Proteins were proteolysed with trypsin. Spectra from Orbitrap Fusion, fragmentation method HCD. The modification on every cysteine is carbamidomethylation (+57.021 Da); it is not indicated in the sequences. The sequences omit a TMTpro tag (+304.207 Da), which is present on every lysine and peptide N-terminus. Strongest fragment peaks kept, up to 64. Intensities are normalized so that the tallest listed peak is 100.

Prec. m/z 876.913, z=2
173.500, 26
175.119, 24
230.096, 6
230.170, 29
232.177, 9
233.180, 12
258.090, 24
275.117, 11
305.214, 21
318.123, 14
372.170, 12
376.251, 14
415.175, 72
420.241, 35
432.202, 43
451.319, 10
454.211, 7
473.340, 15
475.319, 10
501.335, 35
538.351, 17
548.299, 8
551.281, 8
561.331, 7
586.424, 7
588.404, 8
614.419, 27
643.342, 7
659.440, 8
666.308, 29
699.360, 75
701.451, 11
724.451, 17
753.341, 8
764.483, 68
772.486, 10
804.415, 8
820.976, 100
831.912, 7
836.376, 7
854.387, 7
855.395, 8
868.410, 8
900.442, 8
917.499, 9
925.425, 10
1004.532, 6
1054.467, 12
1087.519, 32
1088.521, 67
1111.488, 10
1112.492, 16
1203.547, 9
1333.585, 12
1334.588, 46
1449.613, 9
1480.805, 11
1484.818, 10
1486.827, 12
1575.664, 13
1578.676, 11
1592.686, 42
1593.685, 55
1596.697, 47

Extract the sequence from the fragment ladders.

The precursor appears at m/z 876.913 with charge 2+; its neutral mass is 1751.811 Da.

y ladder as read from the C-terminus, with water plus a proton (19.018) as the base:
y1 175.119: +156.101 = R
y3 432.202: +257.083 = a gap (could be C(+57.02) + P, or E + Q, in either order)
y? 699.360: +267.158 = a gap, not read here
y? 1087.519: +388.159 = a gap, not read here
y? 1333.585: +246.066 = a gap (could be D + M, in either order)
MH+ - last y ion: 419.23 = D with the terminal +304.21

Reading from the N-terminal end, the b series starts at a proton (1.007):
b1 420.241: +419.234 = D with the terminal +304.21
b2 551.281: +131.040 = M
b3 666.308: +115.027 = D
b4 753.341: +87.033 = S
b5 854.387: +101.046 = T
b6 925.425: +71.038 = A
b7 1054.467: +129.042 = E
b8 1111.488: +57.021 = G

From b 1111.488, y 432.202 and the neutral mass: 210.14 = a gap (could be L/I + P, in either order)

What the steps support is DMDSTAEG(210.14 Da)(257.083 Da)R; they leave the rest open.

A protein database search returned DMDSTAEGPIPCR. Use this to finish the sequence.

PI accounts for the 210.14 gap (calc. 210.137).
PC[Carbamidomethyl] accounts for the 257.083 gap (calc. 257.083).
Calculated mass 1751.814 Da; observed 1751.811 Da.

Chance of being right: 99%
Assigned peaks: 175.119 (y1), 305.214 (tag ion), 318.123 (y2-NH3), 415.175 (y3-NH3), 420.241 (b1), 432.202 (y3), 551.281 (b2), 666.308 (b3), 699.360 (y6), 753.341 (b4), 836.376 (b5-H2O), 854.387 (b5), 925.425 (b6), 1054.467 (b7), 1087.519 (y10), 1111.488 (b8), 1333.585 (y12)